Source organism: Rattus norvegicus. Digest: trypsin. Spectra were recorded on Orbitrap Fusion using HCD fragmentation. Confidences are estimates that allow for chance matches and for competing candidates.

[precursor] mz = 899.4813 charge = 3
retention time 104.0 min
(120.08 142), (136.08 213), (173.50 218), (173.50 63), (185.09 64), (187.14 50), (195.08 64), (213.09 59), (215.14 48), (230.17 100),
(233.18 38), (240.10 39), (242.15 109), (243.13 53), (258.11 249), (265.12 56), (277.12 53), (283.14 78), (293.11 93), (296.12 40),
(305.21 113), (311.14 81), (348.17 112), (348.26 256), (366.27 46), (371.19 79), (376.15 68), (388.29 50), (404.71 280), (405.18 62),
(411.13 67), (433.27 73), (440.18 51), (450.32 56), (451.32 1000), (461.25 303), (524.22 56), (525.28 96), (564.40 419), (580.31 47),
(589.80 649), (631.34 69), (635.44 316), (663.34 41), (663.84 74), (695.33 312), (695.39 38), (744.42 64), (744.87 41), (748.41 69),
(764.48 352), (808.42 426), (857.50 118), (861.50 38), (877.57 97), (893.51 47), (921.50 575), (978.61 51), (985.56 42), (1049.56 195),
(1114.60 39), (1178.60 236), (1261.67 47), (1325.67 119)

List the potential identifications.
[TMTpro]-QM[Oxidation]DLLQEFYETTLEALK[TMTpro] - confident, 99%

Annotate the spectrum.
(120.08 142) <immonium F>, (136.08 213) <immonium Y>, (173.50 218) <unknown>, (173.50 63) <unknown>, (185.09 64) <unknown>, (187.14 50) <int. TL-CO>, (195.08 64) <unknown>, (213.09 59) <unknown>, (215.14 48) <int. TL>, (230.17 100) <unknown>,
(233.18 38) <unknown>, (240.10 39) <int. QE-H2O>, (242.15 109) <int. LQ>, (243.13 53) <int. LE>, (258.11 249) <int. QE>, (265.12 56) <int. YE-CO>, (277.12 53) <int. EF>, (283.14 78) <int. FY-CO>, (293.11 93) <int. YE>, (296.12 40) <unknown>,
(305.21 113) <tag ion>, (311.14 81) <int. FY>, (348.17 112) <unknown>, (348.26 256) <unknown>, (366.27 46) <unknown>, (371.19 79) <int. LQE>, (376.15 68) <int. M[Oxidation]DL>, (388.29 50) <unknown>, (404.71 280) <unknown>, (405.18 62) <int. QEF>,
(411.13 67) <unknown>, (433.27 73) <b1>, (440.18 51) <int. EFY>, (450.32 56) <unknown>, (451.32 1000) <y1>, (461.25 303) <unknown>, (524.22 56) <unknown>, (525.28 96) <unknown>, (564.40 419) <y2>, (580.31 47) <b2>,
(589.80 649) <unknown>, (631.34 69) <b3-CH4SO>, (635.44 316) <y3>, (663.34 41) <unknown>, (663.84 74) <unknown>, (695.33 312) <b3>, (695.39 38) <unknown>, (744.42 64) <b4-CH4SO>, (744.87 41) <unknown>, (748.41 69) <unknown>,
(764.48 352) <y4>, (808.42 426) <b4>, (857.50 118) <b5-CH4SO>, (861.50 38) <unknown>, (877.57 97) <y5>, (893.51 47) <a5>, (921.50 575) <b5>, (978.61 51) <y6>, (985.56 42) <b6-CH4SO>, (1049.56 195) <b6>,
(1114.60 39) <b7-CH4SO>, (1178.60 236) <b7>, (1261.67 47) <b8-CH4SO>, (1325.67 119) <b8>

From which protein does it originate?
COP9 signalosome complex subunit 2 (Cops2, P61203), residues 124 to 140.

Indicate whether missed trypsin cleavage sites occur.
No missed cleavages.

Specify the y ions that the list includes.
y1, y2, y3, y4, y5 and y6.

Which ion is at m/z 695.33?
The identity of the m/z 695.33 peak is b3: the first 3 residues (QMD), charge 1+.